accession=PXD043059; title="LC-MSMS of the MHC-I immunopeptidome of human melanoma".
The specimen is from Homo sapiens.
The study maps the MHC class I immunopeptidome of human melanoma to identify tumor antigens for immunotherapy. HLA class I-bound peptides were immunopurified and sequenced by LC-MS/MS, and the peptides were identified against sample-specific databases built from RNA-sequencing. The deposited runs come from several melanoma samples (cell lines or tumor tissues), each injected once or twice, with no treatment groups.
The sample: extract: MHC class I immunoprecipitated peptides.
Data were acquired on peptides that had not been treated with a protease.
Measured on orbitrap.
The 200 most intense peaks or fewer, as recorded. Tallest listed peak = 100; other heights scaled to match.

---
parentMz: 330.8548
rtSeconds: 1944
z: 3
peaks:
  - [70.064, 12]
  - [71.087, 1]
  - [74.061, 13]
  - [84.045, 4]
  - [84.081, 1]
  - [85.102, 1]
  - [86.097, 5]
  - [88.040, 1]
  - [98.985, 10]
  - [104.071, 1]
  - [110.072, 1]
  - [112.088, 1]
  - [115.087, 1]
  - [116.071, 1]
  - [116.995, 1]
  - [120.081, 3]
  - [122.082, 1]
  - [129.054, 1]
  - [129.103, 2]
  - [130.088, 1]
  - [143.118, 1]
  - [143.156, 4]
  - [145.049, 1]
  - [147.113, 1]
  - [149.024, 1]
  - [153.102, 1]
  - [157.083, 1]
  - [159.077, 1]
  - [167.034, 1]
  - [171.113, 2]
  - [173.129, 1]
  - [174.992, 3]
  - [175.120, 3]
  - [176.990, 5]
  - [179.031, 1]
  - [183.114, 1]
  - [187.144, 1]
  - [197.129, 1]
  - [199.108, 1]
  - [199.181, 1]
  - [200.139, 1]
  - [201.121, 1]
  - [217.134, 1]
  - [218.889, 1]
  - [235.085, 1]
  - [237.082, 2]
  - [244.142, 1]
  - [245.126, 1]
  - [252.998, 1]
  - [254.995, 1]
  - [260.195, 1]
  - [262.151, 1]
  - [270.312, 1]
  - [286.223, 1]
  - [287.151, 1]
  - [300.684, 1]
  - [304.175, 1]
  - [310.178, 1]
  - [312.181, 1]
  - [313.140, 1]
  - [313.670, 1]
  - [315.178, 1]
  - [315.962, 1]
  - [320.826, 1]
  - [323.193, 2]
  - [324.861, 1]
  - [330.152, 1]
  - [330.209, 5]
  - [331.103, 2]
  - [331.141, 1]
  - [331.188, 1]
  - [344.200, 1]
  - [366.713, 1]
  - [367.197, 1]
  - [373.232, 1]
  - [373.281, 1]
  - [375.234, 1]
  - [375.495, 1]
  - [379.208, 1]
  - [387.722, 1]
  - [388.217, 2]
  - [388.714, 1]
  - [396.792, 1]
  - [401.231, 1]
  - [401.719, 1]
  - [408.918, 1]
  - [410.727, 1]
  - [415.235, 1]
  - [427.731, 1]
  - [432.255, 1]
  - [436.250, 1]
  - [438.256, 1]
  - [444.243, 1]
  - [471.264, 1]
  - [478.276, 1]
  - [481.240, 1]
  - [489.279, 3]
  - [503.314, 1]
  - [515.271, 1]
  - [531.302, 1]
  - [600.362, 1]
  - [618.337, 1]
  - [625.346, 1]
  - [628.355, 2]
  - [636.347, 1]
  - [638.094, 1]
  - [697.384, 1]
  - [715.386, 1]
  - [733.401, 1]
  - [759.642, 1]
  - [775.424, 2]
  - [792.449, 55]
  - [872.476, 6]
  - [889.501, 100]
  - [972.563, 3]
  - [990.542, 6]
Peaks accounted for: 175.120 = y1+ +R, 262.151 = y2+ +S, 375.234 = y3+ +I, 432.255 = y4+ +G, 489.279 = y5+ +G, 323.193 = y6++ +R, 792.449 = y7+ +F, 889.501 = y8+ +P, 199.108 = b2+ +TP, 244.142 = y2-H2O+, 245.126 = y2-NH3+, 415.235 = y4-NH3+, 471.264 = y5-H2O+, 628.355 = y6-NH3+, 775.424 = y7-NH3+, 387.722 = y7-H2O++, 388.217 = y7-NH3++, 872.476 = y8-NH3+, 436.250 = y8-H2O++, 74.061 = a1+, 171.113 = a2+, 304.175 = internal FR, 401.231 = internal PFR, 515.271 = internal PFRGG, 70.064 = imm P, 86.097 = imm L/I, 112.088 = imm R-NH3, 120.081 = imm F
Potential peptides:
  TPFRGGISR (99%)
Error: +1.9 ppm
Matched intensity: 74%